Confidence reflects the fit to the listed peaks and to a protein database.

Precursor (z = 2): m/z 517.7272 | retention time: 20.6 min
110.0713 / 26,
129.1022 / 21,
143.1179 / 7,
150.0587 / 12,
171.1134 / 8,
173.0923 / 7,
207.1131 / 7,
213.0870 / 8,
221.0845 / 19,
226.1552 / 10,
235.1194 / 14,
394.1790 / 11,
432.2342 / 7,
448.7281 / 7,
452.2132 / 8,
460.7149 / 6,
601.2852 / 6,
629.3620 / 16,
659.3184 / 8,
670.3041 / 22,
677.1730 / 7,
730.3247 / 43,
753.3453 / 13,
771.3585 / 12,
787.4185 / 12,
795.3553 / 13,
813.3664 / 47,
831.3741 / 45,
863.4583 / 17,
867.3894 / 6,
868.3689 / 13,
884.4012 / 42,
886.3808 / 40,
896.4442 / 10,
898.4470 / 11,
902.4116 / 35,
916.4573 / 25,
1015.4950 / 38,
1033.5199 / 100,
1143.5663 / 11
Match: KPDEAETNM
Est. probability: 0.90
Other candidates: n/a
Modified residues: none
Calculated monoisotopic mass: 1033.4386 Da
Precursor mass error: +1.2 ppm
Cleavages seen: 4 of 8
Protein: Telomere-associated protein RIF1 (RIF1, Q5UIP0)
Protein positions: 2050-2058
Observed mass: 1033.440 Da
Residues whose order the peaks leave open: K1-P2, D3-E6
Labelled peaks: y1+ at 150.0587, b2+ at 226.1552, b6+ at 670.3041, b7+ at 771.3585, b4-H2O+ at 452.2132, b7-H2O+ at 753.3453, b8-H2O+ at 867.3894, b8-NH3+ at 868.3689

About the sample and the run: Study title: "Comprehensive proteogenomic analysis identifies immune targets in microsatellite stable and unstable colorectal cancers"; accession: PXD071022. Species: Homo sapiens. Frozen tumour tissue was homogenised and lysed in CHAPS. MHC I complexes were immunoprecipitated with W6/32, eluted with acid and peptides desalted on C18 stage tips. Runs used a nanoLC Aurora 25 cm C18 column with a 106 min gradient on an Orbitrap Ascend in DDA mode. Recorded for this sample: material: primary tumor tissue (large intestine); clinical group: colorectal adenocarcinoma; extract: HLA class I peptides (W6/32 immunoprecipitation). The peptides under study were measured in the absence of a protease digestion step. The mass spectrometer used for acquisition was Orbitrap Ascend.